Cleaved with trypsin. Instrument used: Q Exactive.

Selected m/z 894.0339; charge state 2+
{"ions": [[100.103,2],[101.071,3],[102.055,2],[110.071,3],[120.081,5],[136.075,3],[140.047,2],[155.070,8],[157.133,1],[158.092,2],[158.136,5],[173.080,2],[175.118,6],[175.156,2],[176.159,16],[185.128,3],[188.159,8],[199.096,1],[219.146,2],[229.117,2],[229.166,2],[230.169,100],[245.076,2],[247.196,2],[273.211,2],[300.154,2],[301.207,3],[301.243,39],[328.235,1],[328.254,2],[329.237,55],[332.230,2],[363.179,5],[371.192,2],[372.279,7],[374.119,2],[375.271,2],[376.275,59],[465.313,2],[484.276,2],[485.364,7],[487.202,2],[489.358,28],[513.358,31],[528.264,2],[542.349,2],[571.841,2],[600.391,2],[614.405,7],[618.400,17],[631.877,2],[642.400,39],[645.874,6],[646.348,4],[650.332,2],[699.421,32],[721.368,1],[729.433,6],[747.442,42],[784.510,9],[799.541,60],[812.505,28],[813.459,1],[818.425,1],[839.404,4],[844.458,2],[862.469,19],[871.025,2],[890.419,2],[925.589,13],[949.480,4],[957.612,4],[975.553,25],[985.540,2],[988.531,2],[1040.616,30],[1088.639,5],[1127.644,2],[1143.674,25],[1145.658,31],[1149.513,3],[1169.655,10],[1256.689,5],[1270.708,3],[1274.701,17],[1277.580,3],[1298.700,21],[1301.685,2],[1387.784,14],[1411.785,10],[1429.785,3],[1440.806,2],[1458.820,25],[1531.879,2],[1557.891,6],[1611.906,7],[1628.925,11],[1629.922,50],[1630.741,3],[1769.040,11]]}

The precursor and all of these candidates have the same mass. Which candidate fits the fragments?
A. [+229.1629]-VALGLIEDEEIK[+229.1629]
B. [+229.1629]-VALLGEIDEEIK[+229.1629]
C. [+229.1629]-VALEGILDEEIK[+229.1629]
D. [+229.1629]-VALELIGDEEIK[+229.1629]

Option C: [+229.1629]-VALEGILDEEIK[+229.1629]. Matching b and y ions: 15 for A, 17 for B, 21 for C and 17 for D.

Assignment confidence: firm
Explained peaks:
102.055,imm E
157.133,internal AL-CO
185.128,internal AL
229.117,internal LD
230.169,intact tag
245.076,internal DE
300.154,internal LEG
301.243,a1
329.237,b1
371.192,internal ALEG
372.279,a2
374.119,internal DEE
376.275,y1
485.364,a3
487.202,internal LDEE
489.358,y2
513.358,b3
600.391,y3-H2O
614.405,a4
618.400,y3
642.400,b4
699.421,b5
729.433,y4-H2O
747.442,y4
784.510,a6
812.505,b6
844.458,y5-H2O
862.469,y5
925.589,b7
975.553,y6
1040.616,b8
1088.639,y7
1127.644,y8-H2O
1145.658,y8
1169.655,b9
1256.689,y9-H2O
1270.708,a10
1274.701,y9
1298.700,b10
1387.784,y10
1411.785,b11
1440.806,y11-H2O
1458.820,y11